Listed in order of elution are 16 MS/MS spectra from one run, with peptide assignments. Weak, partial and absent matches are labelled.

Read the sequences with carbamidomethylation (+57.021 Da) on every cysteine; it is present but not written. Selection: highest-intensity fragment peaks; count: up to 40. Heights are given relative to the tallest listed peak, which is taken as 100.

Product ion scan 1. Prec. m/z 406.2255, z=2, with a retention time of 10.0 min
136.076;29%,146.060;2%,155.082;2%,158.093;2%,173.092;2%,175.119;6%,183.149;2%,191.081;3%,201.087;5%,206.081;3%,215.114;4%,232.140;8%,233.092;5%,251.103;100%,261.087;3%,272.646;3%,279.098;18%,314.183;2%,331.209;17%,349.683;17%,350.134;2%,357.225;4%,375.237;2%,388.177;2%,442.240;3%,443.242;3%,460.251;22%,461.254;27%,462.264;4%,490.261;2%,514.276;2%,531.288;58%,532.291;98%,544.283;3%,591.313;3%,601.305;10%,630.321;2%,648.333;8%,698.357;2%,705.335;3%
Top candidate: LPGPSGAGR - 90%
Modifications: none; Molecular formula: C34H58N12O11; Error: +2.0 ppm; Bond coverage: 5 of 8; Organism: Homo sapiens
Annotation: y1-NH3 at 158.093; y1 at 175.119; a2 at 183.149; y2-NH3 at 215.114; y2 at 232.140; y6++ at 272.646; y8++ at 349.683; y6 at 544.283; y7 at 601.305; y8 at 698.357
Likely co-fragmented peptide: DYAEVGR (2+, m/z 405.19): b2 at 279.098; y3 at 331.209; b3 at 350.134; y4 at 460.251; y5 at 531.288

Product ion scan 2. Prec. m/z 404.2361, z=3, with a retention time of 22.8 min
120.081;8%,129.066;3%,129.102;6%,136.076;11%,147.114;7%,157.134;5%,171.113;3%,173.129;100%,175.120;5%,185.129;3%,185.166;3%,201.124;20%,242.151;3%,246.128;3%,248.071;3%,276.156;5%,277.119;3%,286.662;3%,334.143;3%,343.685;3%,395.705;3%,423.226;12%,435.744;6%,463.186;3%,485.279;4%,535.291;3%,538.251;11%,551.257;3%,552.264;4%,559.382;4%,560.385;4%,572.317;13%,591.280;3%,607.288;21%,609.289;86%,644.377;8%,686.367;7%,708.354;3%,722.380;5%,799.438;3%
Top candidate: GALVAINPGDRK - 90%
Modifications: none; Molecular formula: C52H91N17O16; Error: +2.9 ppm; Bond coverage: 7 of 11; Organism: Homo sapiens
Annotation: b2 at 129.066; y1-H2O at 129.102; y1 at 147.114; b3 at 242.151; y5++ at 286.662; y6++ at 343.685; y8++ at 435.744; y9++ at 485.279; y5 at 572.317; y6 at 686.367; y7 at 799.438

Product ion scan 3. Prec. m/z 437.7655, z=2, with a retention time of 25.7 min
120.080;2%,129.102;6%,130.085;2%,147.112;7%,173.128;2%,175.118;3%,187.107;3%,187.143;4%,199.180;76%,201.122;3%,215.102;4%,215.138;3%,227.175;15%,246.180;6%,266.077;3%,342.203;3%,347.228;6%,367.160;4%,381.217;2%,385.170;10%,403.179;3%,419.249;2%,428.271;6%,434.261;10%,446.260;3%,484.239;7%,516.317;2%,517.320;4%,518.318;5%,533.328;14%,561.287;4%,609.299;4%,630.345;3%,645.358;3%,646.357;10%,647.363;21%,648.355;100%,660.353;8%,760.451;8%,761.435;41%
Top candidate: IIDVSTVK - 99%
Modifications: none; Molecular formula: C39H71N9O13; Error: -0.8 ppm; Bond coverage: 7 of 7; Organism: Homo sapiens
Annotation: y1-H2O at 129.102; y1-NH3 at 130.085; y1 at 147.112; int(TV-CO) at 173.128; int(VS) at 187.107; a2 at 199.180; int(TV) at 201.122; int(DV) at 215.102; b2 at 227.175; y2 at 246.180; b3 at 342.203; y3 at 347.228; int(DVST) at 403.179; y4 at 434.261; y5 at 533.328; y6-H2O at 630.345; y6 at 648.355; y7 at 761.435

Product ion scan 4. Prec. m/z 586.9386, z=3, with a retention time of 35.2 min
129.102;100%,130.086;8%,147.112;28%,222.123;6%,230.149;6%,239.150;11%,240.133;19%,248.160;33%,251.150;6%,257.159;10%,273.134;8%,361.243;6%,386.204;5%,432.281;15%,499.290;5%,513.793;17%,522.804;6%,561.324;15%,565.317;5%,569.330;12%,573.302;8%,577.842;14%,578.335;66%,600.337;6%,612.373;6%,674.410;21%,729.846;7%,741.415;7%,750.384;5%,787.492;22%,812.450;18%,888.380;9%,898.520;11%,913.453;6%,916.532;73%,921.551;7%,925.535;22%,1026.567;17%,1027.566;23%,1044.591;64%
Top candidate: NWGSGMTFQDTLHHK - 60%
Annotation: y1-H2O at 129.102; y1-NH3 at 130.086; y1 at 147.112; a2 at 273.134; y13++ at 729.846; y6 at 750.384
Likely co-fragmented peptide: KQELLEALTK (2+, m/z 586.85): y2 at 248.160; b2 at 257.159; y3 at 361.243; b3 at 386.204; y4 at 432.281; b4 at 499.290; y5 at 561.324; b5 at 612.373; y6 at 674.410; b6 at 741.415; y7 at 787.492; b7 at 812.450; y8 at 916.532; b8 at 925.535; y9 at 1044.591

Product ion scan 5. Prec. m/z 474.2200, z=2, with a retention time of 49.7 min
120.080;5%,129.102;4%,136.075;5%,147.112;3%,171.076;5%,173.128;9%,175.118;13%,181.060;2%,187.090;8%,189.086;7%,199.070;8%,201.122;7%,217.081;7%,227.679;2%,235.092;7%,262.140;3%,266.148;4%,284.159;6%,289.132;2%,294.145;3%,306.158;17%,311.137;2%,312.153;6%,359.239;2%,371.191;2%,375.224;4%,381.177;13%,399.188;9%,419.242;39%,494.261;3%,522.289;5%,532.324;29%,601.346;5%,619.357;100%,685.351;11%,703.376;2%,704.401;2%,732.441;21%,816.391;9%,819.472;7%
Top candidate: MMYFLDK - 90%
Modifications: none; Molecular formula: C44H66N8O11S2; Error: -4.0 ppm; Bond coverage: 6 of 6; Organism: Homo sapiens
Annotation: imm. F at 120.080; y1-H2O at 129.102; imm. Y at 136.075; y1 at 147.112; a2 at 235.092; y2 at 262.140; y3 at 375.224; y4 at 522.289; y5 at 685.351; y6 at 816.391
Likely co-fragmented peptide: ESISLLMR (2+, m/z 474.76): y1 at 175.118; b2 at 217.081; y2 at 306.158; y3 at 419.242; y4 at 532.324; y5 at 619.357; y6 at 732.441; y7 at 819.472

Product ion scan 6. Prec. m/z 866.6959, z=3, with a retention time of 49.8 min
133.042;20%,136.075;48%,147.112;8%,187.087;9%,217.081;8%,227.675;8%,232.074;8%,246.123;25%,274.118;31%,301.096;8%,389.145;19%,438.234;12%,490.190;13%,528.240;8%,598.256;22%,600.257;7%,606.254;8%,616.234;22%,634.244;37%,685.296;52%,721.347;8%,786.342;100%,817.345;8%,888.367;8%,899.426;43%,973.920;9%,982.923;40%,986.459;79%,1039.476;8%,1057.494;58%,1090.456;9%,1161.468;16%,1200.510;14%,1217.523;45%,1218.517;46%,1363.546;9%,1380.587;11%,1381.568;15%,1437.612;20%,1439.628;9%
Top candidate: SWDTGSPSSANAGYCASLTSCSGFK - 99%
Modifications: only the fixed ones; Molecular formula: C108H160N30O41S2; Error: -5.4 ppm; Bond coverage: 14 of 24; Organism: Homo sapiens
Annotation: imm. C(cam) at 133.042; imm. Y at 136.075; y1 at 147.112; int(DT) at 217.081; int(CA) at 232.074; a2 at 246.123; b2 at 274.118; b3 at 389.145; y4 at 438.234; b4 at 490.190; int(PSSANA) at 528.240; y11-H2O++ at 600.257; a6 at 606.254; b6-H2O at 616.234; b6 at 634.244; y6 at 685.296; y7 at 786.342; y8 at 899.426; y19-H2O++ at 973.920; y19++ at 982.923; y9 at 986.459; y10-H2O at 1039.476; y10 at 1057.494; b12 at 1161.468; y11 at 1217.523; y11 isotope at 1218.517; b14-H2O at 1363.546; y12 at 1380.587; b14 at 1381.568; y13 at 1437.612

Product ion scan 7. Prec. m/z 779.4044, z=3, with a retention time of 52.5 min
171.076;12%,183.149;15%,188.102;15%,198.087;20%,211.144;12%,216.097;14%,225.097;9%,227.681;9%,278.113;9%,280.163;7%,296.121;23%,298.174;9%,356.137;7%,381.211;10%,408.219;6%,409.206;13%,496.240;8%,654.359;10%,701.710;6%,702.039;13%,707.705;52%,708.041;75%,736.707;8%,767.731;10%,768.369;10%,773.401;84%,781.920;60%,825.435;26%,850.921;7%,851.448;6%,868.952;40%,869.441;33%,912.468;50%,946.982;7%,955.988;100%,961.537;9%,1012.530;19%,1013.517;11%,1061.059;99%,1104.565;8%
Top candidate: QSPLSSSSPFSNRPPLPPTPSR - 90%
Modifications: none; Molecular formula: C102H162N30O33; Error: -0.3 ppm; Bond coverage: 10 of 21; Organism: Homo sapiens
Annotation: int(PL-CO) at 183.149; a2 at 188.102; b2-H2O at 198.087; int(PL) at 211.144; b2 at 216.097; int(SPL-H2O) at 280.163; b3-NH3 at 296.121; int(SPL) at 298.174; b4-H2O at 408.219; b4-NH3 at 409.206; b5-NH3 at 496.240; y6 at 654.359; y20+++ at 707.705; y20+++ isotope at 708.041; prec-H2O+++ at 773.401; y14++ at 781.920; y15++ at 825.435; y16++ at 868.952; y17++ at 912.468; y18-H2O++ at 946.982; y18++ at 955.988; y9 at 961.537; y19++ at 1012.530; y20++ at 1061.059; y21++ at 1104.565

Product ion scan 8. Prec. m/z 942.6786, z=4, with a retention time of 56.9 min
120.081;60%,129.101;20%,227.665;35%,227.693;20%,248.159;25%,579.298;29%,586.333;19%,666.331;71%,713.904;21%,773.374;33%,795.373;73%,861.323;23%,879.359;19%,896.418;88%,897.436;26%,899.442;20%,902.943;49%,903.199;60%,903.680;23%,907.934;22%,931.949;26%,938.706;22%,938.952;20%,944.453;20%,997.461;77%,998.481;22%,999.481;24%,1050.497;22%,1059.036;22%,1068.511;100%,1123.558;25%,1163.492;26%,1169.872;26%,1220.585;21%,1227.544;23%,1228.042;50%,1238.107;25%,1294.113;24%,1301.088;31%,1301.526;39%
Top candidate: EFGANDNMGASSITQETSLGGKEEFVATTESTTETK - 90%
Modifications: none; Molecular formula: C156H247N41O65S; Error: -4.0 ppm; Bond coverage: 11 of 35; Organism: Homo sapiens
Annotation: imm. F at 120.081; y1-H2O at 129.101; y2 at 248.159; y5 at 579.298; y6 at 666.331; y7 at 795.373; b8-H2O at 861.323; y8 at 896.418; y17++ at 907.934; y9 at 997.461; y19-NH3++ at 999.481; y10-H2O at 1050.497; y10 at 1068.511; b24++ at 1227.544; b24++ isotope at 1228.042; y24++ at 1294.113; b25++ at 1301.088

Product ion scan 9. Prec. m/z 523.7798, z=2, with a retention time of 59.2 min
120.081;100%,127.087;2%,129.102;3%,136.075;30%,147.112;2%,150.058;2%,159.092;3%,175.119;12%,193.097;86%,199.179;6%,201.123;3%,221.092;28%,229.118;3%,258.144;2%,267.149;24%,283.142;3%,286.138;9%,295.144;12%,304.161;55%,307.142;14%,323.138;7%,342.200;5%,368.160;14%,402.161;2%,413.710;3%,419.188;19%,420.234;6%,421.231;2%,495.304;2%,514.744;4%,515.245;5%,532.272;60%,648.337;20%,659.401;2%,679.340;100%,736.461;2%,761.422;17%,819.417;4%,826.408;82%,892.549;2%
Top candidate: GDIIDIICK - 90%
Modifications: only the fixed ones; Molecular formula: C45H79N11O15S; Error: -2.6 ppm; Bond coverage: 4 of 8; Organism: Homo sapiens
Annotation: y1-H2O at 129.102; y1 at 147.112; a3 at 258.144; b3 at 286.138; y2 at 307.142; y5 at 648.337; y6 at 761.422
Likely co-fragmented peptide: GYFFLDER (2+, m/z 523.75): y1 at 175.119; b2 at 221.092; y2 at 304.161; b3 at 368.160; y3 at 419.188; y4 at 532.272; y5 at 679.340; y6 at 826.408

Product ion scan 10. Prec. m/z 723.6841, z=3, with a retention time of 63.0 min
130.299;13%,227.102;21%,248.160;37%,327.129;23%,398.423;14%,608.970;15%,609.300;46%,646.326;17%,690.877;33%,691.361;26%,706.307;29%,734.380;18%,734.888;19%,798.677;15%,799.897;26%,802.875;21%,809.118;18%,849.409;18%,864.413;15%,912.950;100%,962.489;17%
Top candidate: ESQPEMSPALHLMQNLDTK - 90%
Modifications: none; Molecular formula: C91H149N25O32S2; Error: +2.9 ppm; Bond coverage: 8 of 18; Organism: Homo sapiens
Annotation: int(PE) at 227.102; y2 at 248.160; b3-H2O at 327.129; y16+++ at 608.970; y12++ at 690.877; y13++ at 734.380; y14++ at 799.897; y7 at 849.409; y15++ at 864.413; y16++ at 912.950; y8 at 962.489

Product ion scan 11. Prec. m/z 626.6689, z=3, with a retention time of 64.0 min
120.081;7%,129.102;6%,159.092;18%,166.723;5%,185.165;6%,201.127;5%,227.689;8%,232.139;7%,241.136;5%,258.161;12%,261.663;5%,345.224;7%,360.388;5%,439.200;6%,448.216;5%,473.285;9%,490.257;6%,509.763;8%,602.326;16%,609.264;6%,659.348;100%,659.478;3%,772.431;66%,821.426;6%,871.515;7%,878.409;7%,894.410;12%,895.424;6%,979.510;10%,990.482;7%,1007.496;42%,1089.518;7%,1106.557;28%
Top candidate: WVLNHEDLVLGEQIGR - 99%
Modifications: none; Molecular formula: C84H132N24O25; Error: +2.8 ppm; Bond coverage: 8 of 15; Organism: Homo sapiens
Annotation: imm. W at 159.092; y2 at 232.139; a2 at 258.161; y3 at 345.224; b7-NH3++ at 439.200; y4 at 473.285; y5 at 602.326; y6 at 659.348; y7 at 772.431; b7 at 894.410; b8 at 1007.496; b9 at 1106.557

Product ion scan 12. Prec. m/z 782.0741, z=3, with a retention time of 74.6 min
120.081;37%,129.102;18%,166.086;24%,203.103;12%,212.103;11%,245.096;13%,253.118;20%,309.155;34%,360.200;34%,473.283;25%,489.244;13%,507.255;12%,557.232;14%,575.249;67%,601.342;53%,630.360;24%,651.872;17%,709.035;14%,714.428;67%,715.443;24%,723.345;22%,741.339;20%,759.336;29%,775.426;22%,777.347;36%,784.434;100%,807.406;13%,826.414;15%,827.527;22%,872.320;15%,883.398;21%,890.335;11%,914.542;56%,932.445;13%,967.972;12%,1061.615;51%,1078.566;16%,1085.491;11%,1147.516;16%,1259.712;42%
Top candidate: TTPM(ox)TTQPPNPTFSLLQIGQR - 90%
Modifications: oxidation on M4; Molecular formula: C102H166N28O33S; Error: +4.8 ppm; Bond coverage: 9 of 20; Organism: Homo sapiens
Annotation: imm. F at 120.081; b2 at 203.103; int(PN) at 212.103; int(PM(ox)) at 245.096; int(PPN) at 309.155; y3 at 360.200; y4 at 473.283; int(PPNPT) at 507.255; int(PM(ox)TTQ) at 575.249; y5 at 601.342; y11++ at 630.360; y6 at 714.428; b7-H2O at 759.336; y14-H2O++ at 775.426; b7 at 777.347; y14++ at 784.434; y8 at 914.542; y9 at 1061.615; b10 at 1085.491; y11 at 1259.712

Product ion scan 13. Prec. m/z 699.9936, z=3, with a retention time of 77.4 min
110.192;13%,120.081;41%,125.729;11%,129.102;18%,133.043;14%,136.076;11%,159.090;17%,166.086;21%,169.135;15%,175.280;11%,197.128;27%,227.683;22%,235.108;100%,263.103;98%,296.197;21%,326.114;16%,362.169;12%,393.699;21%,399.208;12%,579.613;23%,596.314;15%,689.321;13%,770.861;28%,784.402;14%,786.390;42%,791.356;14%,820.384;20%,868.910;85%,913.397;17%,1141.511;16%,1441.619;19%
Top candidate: DFVPVVYHDLTCCLTMK - 90%
Modifications: only the fixed ones; Molecular formula: C93H144N22O27S3; Error: -6.8 ppm; Bond coverage: 7 of 16; Organism: Homo sapiens
Annotation: imm. F at 120.081; y1-H2O at 129.102; imm. C(cam) at 133.043; imm. Y at 136.076; int(VP-CO) at 169.135; int(VP) at 197.128; a2 at 235.108; b2 at 263.103; int(VPV) at 296.197; b3 at 362.169; y14+++ at 579.613; y12++ at 770.861; y13++ at 820.384; y14++ at 868.910; y7 at 913.397; y9 at 1141.511; y11 at 1441.619

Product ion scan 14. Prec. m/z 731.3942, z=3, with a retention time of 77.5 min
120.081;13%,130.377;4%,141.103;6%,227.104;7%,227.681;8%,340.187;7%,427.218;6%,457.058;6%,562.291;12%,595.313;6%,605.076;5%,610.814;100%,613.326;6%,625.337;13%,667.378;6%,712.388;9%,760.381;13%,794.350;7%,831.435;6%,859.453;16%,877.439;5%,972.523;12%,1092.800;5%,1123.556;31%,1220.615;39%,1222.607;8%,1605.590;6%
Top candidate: VPELSSVFLPPCAQLLHER - 90%
Modifications: only the fixed ones; Molecular formula: C99H158N26O28S; Error: +6.8 ppm; Bond coverage: 7 of 18; Organism: Homo sapiens
Annotation: imm. F at 120.081; int(PEL) at 340.187; int(PELS) at 427.218; y9++ at 562.291; b6-H2O at 595.313; y10++ at 610.814; b6 at 613.326; y5 at 667.378; b7 at 712.388; b8 at 859.453; y15++ at 877.439; b9 at 972.523; y9 at 1123.556; y10 at 1220.615

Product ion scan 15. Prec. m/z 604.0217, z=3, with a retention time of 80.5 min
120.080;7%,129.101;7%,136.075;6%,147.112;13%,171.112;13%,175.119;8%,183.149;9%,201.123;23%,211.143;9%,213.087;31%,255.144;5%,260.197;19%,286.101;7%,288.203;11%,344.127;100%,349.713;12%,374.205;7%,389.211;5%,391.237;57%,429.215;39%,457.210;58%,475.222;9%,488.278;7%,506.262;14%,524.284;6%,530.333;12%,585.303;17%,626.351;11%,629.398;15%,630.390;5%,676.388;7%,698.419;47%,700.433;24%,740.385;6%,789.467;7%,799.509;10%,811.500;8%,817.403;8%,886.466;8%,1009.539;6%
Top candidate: IAEVGGVPYLLPLVNQK - 90%
Modifications: none; Molecular formula: C85H140N20O23; Error: +1.8 ppm; Bond coverage: 7 of 16; Organism: Homo sapiens
Annotation: y1-H2O at 129.101; imm. Y at 136.075; y1 at 147.112; y6++ at 349.713; y3 at 389.211; y4 at 488.278; b7 at 626.351; y6 at 698.419; y7 at 811.500; b9 at 886.466

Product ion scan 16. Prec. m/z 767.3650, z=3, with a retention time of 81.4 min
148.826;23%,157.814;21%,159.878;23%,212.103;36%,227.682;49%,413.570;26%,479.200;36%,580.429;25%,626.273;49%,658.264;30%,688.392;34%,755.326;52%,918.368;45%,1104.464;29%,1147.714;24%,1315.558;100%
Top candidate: QFLLSPAEVPNWYEFSGCR - 90%
Modifications: only the fixed ones; Molecular formula: C106H150N26O30S; Error: -0.0 ppm; Bond coverage: 6 of 18; Organism: Homo sapiens
Annotation: int(PN) at 212.103; y4 at 479.200; y5 at 626.273; y6 at 755.326; y7 at 918.368; y8 at 1104.464; y10 at 1315.558

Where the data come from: The sample material stems from Homo sapiens. Recorded for this sample: material: colon biopsy tissue; clinical group: severe ulcerative colitis; treatment: none (no infliximab history). For digestion, trypsin was used. Instrument used: Orbitrap Exploris 480. Fragmentation used: HCD.